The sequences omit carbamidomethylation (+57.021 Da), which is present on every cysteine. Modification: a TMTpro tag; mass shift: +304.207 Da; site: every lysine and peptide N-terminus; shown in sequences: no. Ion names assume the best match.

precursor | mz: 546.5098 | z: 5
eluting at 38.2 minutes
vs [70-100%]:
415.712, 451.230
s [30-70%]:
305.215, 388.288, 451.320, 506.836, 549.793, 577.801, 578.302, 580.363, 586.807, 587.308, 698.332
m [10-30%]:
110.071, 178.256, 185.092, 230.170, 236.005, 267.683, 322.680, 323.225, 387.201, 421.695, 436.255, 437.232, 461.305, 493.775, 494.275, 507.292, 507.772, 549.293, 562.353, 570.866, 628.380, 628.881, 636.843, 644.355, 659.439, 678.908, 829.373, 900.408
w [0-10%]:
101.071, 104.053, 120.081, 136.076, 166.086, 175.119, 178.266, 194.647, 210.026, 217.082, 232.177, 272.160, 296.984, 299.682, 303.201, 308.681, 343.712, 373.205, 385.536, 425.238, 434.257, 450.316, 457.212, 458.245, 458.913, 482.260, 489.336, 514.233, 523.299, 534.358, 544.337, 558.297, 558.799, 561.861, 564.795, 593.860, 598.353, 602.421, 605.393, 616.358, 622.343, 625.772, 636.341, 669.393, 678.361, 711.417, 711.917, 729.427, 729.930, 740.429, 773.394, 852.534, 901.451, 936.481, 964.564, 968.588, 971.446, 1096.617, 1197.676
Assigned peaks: 451.320 = y1, 580.363 = y2, 506.836 = y3^2, 570.866 = y4^2, 628.380 = y5^2, 678.908 = y6^2, 729.427 = y7^2, 436.255 = b1, 507.292 = b2, 644.355 = b3, 322.680 = b3^2, 773.394 = b4, 387.201 = b4^2, 415.712 = b5^2, 901.451 = b6, 451.230 = b6^2, 507.772 = b7^2, 558.297 = b8^2, 586.807 = b9^2, 636.341 = b10^2, 562.353 = y2-H2O, 561.861 = y4-H2O^2, 549.293 = b8-H2O^2, 577.801 = b9-H2O^2, 616.358 = a3, 217.082 = internal-TD, 272.160 = internal-LTG, 101.071 = immonium Q, 104.053 = immonium M, 110.071 = immonium H, 305.215 = whole tag, 549.793 = b8-H2O^2 isotope, 558.799 = b8^2 isotope, 578.302 = b9-H2O^2 isotope, 587.308 = b9^2 isotope, 628.881 = y5^2 isotope, 636.843 = b10^2 isotope, 729.930 = y7^2 isotope
Ranked matches: {"MAHEGALTGVTTDQKEK": "very strong, 99%"}
Monoisotopic mass: 2727.5047 Da
Cleavages seen: 16 of 16
Order not fixed by the main ion series: none

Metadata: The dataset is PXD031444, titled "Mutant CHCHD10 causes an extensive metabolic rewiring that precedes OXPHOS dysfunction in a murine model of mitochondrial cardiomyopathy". Sample: Mus musculus. Sample conditions: material: heart. The digestion used trypsin. Acquisition: HCD on Orbitrap Fusion Lumos.